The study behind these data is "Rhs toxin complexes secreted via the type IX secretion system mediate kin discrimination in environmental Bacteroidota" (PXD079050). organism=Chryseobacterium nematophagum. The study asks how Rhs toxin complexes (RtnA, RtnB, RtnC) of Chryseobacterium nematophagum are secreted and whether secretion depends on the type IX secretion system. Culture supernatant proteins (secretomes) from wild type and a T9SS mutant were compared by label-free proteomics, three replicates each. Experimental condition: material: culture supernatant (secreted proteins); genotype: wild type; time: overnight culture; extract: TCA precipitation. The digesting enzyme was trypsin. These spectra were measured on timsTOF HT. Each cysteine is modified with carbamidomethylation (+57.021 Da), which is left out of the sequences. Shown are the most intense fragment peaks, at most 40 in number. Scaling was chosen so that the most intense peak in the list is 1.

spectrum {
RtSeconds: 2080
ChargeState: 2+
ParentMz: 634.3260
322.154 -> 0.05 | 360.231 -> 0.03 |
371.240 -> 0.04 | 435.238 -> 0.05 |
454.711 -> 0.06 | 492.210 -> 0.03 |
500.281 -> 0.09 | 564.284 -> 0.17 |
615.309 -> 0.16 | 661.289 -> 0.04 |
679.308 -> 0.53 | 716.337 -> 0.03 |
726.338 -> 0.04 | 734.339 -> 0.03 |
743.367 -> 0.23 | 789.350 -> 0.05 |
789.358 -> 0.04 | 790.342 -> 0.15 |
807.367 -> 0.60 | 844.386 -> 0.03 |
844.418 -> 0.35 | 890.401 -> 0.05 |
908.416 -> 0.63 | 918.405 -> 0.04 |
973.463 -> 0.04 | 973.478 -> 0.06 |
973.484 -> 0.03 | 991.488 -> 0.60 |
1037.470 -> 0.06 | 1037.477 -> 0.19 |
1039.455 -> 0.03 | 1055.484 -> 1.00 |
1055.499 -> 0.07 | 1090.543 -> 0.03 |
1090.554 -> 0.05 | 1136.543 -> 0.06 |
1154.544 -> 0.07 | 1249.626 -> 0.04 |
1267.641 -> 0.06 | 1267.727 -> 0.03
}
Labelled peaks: 322.154: y2 | 435.238: y3 | 564.284: y4 | 679.308: y5 | 807.367: y6 | 908.416: y7 | 454.711: y7 2+ | 1055.484: y8 | 1154.544: y9 | 360.231: b3 | 371.240: y3-CH4SO | 500.281: y4-CH4SO | 615.309: y5-CH4SO | 743.367: y6-CH4SO | 789.358: y6-H2O | 790.342: y6-NH3 | 844.418: y7-CH4SO | 890.401: y7-H2O | 991.488: y8-CH4SO | 1037.470: y8-H2O | 1090.554: y9-CH4SO | 1136.543: y9-H2O | 1267.641: precursor | 492.210: int(FTQD)
Possible peptides:
1) LVFTQDELM[Oxidation]R (confidence 99%)
PTMs: oxidation on M9
Calculated monoisotopic mass: 1266.6278 Da
Mass error: +7.6 ppm
Bond coverage: 8 of 9
Precursor neutral mass: 1266.637 Da